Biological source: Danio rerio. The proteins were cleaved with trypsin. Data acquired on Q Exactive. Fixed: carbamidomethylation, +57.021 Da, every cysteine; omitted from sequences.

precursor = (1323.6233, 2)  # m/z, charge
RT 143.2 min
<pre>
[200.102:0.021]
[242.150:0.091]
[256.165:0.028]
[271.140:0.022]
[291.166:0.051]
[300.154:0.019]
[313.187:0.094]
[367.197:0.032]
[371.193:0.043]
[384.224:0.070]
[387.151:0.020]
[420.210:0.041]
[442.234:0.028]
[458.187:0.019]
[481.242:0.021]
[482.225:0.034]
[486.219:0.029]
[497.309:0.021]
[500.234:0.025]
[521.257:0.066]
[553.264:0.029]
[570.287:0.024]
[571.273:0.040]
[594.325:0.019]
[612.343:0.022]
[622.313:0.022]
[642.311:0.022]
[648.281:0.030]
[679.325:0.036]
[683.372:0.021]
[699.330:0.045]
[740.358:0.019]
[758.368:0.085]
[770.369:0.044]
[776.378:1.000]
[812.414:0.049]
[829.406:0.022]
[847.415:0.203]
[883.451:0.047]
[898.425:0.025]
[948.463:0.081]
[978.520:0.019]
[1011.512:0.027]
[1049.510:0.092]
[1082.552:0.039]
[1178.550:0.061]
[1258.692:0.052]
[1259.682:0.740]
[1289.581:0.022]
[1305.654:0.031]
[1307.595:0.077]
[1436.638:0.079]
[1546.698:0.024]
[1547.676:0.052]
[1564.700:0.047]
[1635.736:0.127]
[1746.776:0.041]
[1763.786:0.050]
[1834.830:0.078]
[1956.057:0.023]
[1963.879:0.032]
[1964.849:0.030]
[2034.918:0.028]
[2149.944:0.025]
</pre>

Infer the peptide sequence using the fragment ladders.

A neutral mass of 2645.232 Da follows from the precursor at m/z 1323.6233 with charge 2+.

y series (read from the C-terminus; start 19.018, water plus a proton):
y ion 291.166: +272.148 = a gap, left open
y ion 420.210: +129.044 = E
y ion 521.257: +101.047 = T
y ion 679.325: +158.068 = a gap that fits A + S, or G + T (order open)
y ion 776.378: +97.053 = P
y ion 847.415: +71.037 = A
y ion 948.463: +101.048 = T
y ion 1049.510: +101.047 = T
y ion 1178.550: +129.040 = E
y ion 1307.595: +129.045 = E
y ion 1436.638: +129.043 = E
y ion 1564.700: +128.062 = Q
y ion 1635.736: +71.036 = A
y ion 1763.786: +128.050 = Q
y ion 1834.830: +71.044 = A
y ion 1963.879: +129.049 = E
y ion 2034.918: +71.039 = A
y ion 2149.944: +115.026 = D
From the last y ion to the intact peptide (MH+): 496.30 = a gap, left open

b-ion ladder, read starting at the N-terminus, from a single proton (1.007):
b2 242.150: +241.143 = a gap that fits L/I + Q (order open)
b3 313.187: +71.037 = A
b4 384.224: +71.037 = A
b5 497.309: +113.085 = L/I
b ion 683.372: +186.063 = a gap that fits W, or A + D, or E + G (order open)
b ion 812.414: +129.042 = E
b ion 883.451: +71.037 = A
b ion 1011.512: +128.061 = Q
b ion 1082.552: +71.040 = A

From these steps alone: (241.143 Da)AALDAEAQAQEEETTAP(158.068 Da)TE(272.148 Da). Any L could be I.

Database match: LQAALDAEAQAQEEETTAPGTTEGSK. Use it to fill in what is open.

241.143 Da is LQ, whose residues add up to 241.143.
158.068 Da is GT, whose residues add up to 158.069.
272.148 Da is GSK, whose residues add up to 272.148.
Calculated mass 2645.230 Da; observed 2645.232 Da.

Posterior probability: 99%
Annotated peaks:
m/z 200.102: QA internal
m/z 242.150: b2
m/z 256.165: AAL internal
m/z 271.140: QAA internal
m/z 291.166: y3
m/z 300.154: ALD internal
m/z 313.187: b3
m/z 367.197: b4-NH3
m/z 371.193: AALD internal
m/z 384.224: b4
m/z 387.151: QEE internal
m/z 420.210: y4
m/z 458.187: AQEE internal
m/z 486.219: PGTTE internal
m/z 497.309: b5
m/z 521.257: y5
m/z 594.325: b6-H2O
m/z 679.325: y7
m/z 683.372: b7
m/z 758.368: y8-H2O
m/z 776.378: y8
m/z 812.414: b8
m/z 829.406: y9-H2O
m/z 847.415: y9
m/z 883.451: b9
m/z 948.463: y10
m/z 1011.512: b10
m/z 1049.510: y11
m/z 1082.552: b11
m/z 1178.550: y12
m/z 1289.581: y13-H2O
m/z 1307.595: y13
m/z 1436.638: y14
m/z 1546.698: y15-H2O
m/z 1547.676: y15-NH3
m/z 1564.700: y15
m/z 1635.736: y16
m/z 1746.776: y17-NH3
m/z 1763.786: y17
m/z 1834.830: y18
m/z 1963.879: y19
m/z 2034.918: y20
m/z 2149.944: y21